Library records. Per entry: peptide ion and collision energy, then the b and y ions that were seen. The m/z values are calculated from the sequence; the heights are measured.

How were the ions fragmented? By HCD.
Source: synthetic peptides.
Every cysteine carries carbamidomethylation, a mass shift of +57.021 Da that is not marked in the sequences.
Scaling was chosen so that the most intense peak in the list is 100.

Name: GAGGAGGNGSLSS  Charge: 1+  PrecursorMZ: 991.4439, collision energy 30
186.087: 17.94% (b3+), 243.109: 48.71% (b4+),
306.166: 41.02% (y3+), 314.146: 79.49% (b5+),
371.167: 76.90% (b6+), 428.189: 35.89% (b7+),
542.232: 84.62% (b8+), 599.253: 69.24% (b9+),
621.284: 41.02% (y7+), 678.305: 100.00% (y8+),
686.285: 76.90% (b10+), 749.342: 23.07% (y9+),
799.369: 66.65% (b11+), 806.364: 33.33% (y10+),
863.385: 66.65% (y11+), 886.401: 61.52% (b12+)

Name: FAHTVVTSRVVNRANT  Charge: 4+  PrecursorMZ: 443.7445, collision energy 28
120.066: 3.00% (y1+), 229.113: 1.00% (b4++),
278.648: 3.00% (b5++), 328.182: 1.00% (b6++),
356.172: 6.00% (b3+), 406.230: 1.00% (y11+++),
457.219: 9.00% (b4+), 472.935: 2.00% (y13+++),
500.272: 5.00% (b9++), 508.783: 23.00% (y9++),
518.622: 4.00% (y14+++), 542.301: 16.00% (y15+++),
549.806: 2.00% (b10++), 551.638: 6.00% (b15+++),
556.288: 14.00% (b5+), 559.307: 100.00% (y10++),
575.290: 2.00% (y5+), 608.841: 45.00% (y11++),
655.356: 2.00% (b6+), 658.376: 5.00% (y12++),
708.900: 9.00% (y13++)

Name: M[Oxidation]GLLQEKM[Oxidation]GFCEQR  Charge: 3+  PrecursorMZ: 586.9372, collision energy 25
175.119: 3.00% (y1+), 205.064: 18.01% (b2+),
296.629: 3.00% (y4++), 303.178: 9.00% (y2+),
318.148: 42.99% (b3+), 370.163: 2.00% (y5++),
431.232: 7.00% (b4+), 432.220: 6.00% (y3+),
472.192: 4.00% (y7++), 482.236: 3.00% (b8++),
510.746: 2.00% (b9++), 536.239: 11.00% (y8++),
559.291: 4.00% (b5+), 584.280: 3.00% (b10++),
592.251: 25.00% (y4+), 600.760: 27.00% (y9++),
664.790: 38.99% (y10++), 688.333: 3.00% (b6+),
721.332: 100.00% (y11++), 728.817: 1.00% (b12++),
739.319: 5.00% (y5+), 777.874: 16.00% (y12++),
796.341: 14.00% (y6+), 806.385: 27.00% (y13++),
816.428: 4.00% (b7+), 943.376: 5.00% (y7+)

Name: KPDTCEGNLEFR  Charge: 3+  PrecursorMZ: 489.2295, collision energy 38
175.119: 33.01% (y1+), 226.155: 12.00% (b2+),
322.187: 100.00% (y2+), 341.182: 9.00% (b3+),
366.155: 2.00% (b6++), 442.230: 18.99% (b4+),
451.230: 58.98% (y3+), 564.314: 37.99% (y4+),
602.260: 31.01% (b5+), 678.357: 18.99% (y5+),
731.303: 9.00% (b6+), 735.378: 20.00% (y6+),
788.324: 11.00% (b7+), 864.421: 3.00% (y7+),
902.367: 13.00% (b8+)

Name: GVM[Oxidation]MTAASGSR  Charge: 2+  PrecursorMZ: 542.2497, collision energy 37
157.097: 37.01% (b2+), 175.119: 15.00% (y1+),
262.151: 1.00% (y2+), 304.133: 46.00% (b3+),
319.172: 11.00% (y3+), 406.204: 28.00% (y4+),
477.242: 41.99% (y5+), 548.279: 75.00% (y6+),
649.326: 100.00% (y7+), 780.367: 77.98% (y8+),
927.402: 7.00% (y9+)

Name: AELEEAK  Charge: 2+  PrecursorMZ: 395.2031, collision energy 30
147.113: 25.00% (y1+), 201.087: 43.99% (b2+),
218.150: 41.99% (y2+), 295.163: 3.00% (y5++),
347.193: 18.99% (y3+), 443.214: 3.00% (b4+),
476.235: 33.01% (y4+), 589.319: 100.00% (y5+),
718.362: 22.00% (y6+)

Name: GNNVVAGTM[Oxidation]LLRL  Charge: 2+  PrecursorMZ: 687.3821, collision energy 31
132.102: 2.00% (y1+), 172.072: 2.00% (b2+),
286.115: 7.00% (b3+), 288.203: 13.00% (y2+),
385.183: 27.00% (b4+), 401.287: 5.00% (y3+),
484.251: 18.99% (b5+), 514.371: 4.00% (y4+),
555.289: 5.00% (b6+), 621.835: 2.00% (b12++),
661.407: 5.00% (y5+), 762.454: 6.00% (y6+),
819.476: 46.00% (y7+), 890.513: 100.00% (y8+),
989.581: 13.00% (y9+)

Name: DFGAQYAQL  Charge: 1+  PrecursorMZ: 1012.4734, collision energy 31
260.160: 21.00% (y2+), 263.103: 25.00% (b2+),
320.124: 100.00% (b3+), 331.198: 4.00% (y3+),
391.161: 71.00% (b4+), 494.261: 6.00% (y4+),
519.220: 35.01% (b5+), 682.283: 40.99% (b6+),
753.320: 22.00% (b7+)

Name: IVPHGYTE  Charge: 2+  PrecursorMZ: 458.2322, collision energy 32
148.060: 46.00% (y1+), 213.160: 37.99% (b2+),
249.108: 26.00% (y2+), 334.182: 3.00% (b6++),
412.171: 3.00% (y3+), 504.293: 3.00% (b5+),
606.252: 41.99% (y5+), 667.356: 5.00% (b6+),
703.305: 100.00% (y6+), 802.373: 10.00% (y7+)

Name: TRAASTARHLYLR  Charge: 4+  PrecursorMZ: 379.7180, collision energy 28
165.100: 2.00% (b3++), 175.119: 30.00% (y1+),
200.619: 2.00% (b4++), 226.137: 2.00% (y3++),
244.135: 3.00% (b5++), 258.156: 16.00% (b2+),
282.679: 12.00% (y4++), 288.203: 58.01% (y2+),
310.187: 3.00% (y7+++), 318.174: 13.00% (b9+++),
329.193: 40.99% (b3+), 343.870: 9.00% (y8+++),
351.208: 7.00% (y5++), 355.869: 2.00% (b10+++),
372.881: 17.00% (y9+++), 396.560: 2.00% (y10+++),
400.230: 54.00% (b4+), 408.228: 60.01% (b8++),
420.239: 2.00% (y11+++), 429.259: 12.00% (y6++),
451.266: 100.00% (y3+), 464.777: 77.00% (y7++),
472.272: 10.00% (y12+++), 476.757: 100.00% (b9++),
487.262: 20.00% (b5+), 515.301: 73.00% (y8++),
533.299: 22.00% (b10++), 558.817: 52.98% (y9++),
564.350: 20.00% (y4+), 588.310: 3.00% (b6+),
594.336: 5.00% (y10++), 614.831: 2.00% (b11++),
629.854: 1.00% (y11++), 659.347: 2.00% (b7+),
701.409: 5.00% (y5+), 815.448: 5.00% (b8+)